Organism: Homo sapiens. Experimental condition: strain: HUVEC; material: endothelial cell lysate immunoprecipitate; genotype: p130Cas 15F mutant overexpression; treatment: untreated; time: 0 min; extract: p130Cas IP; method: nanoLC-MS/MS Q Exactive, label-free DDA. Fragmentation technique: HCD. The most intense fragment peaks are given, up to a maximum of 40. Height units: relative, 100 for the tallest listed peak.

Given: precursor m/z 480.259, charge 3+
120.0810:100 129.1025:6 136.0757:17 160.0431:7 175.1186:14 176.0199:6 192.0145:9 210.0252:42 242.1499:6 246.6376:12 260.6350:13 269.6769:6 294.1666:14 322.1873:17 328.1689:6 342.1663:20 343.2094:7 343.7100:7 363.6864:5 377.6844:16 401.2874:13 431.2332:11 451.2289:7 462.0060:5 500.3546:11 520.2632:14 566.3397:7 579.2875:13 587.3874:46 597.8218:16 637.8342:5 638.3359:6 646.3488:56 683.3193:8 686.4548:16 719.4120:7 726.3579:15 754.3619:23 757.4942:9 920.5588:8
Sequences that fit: {"FPNRVVFQEFR": "99%"}
PTMs: none
Theoretical neutral mass: 1437.7517 Da
Matched intensity: 43%
Backbone bonds with an ion: 7 of 10
Taxon: Homo sapiens
Measured neutral mass: 1437.755 Da
Order not shown by the fragments: N3-V6
Identified fragments: 175.1186 -> y1; 322.1873 -> y2; 451.2289 -> y3; 579.2875 -> y4; 726.3579 -> y5; 597.8218 -> y9++; 646.3488 -> y10++; 431.2332 -> y10+++; 637.8342 -> y10-NH3++; 566.3397 -> int. PNRVV; 120.0810 -> F immonium; 638.3359 -> y10-NH3++ iso1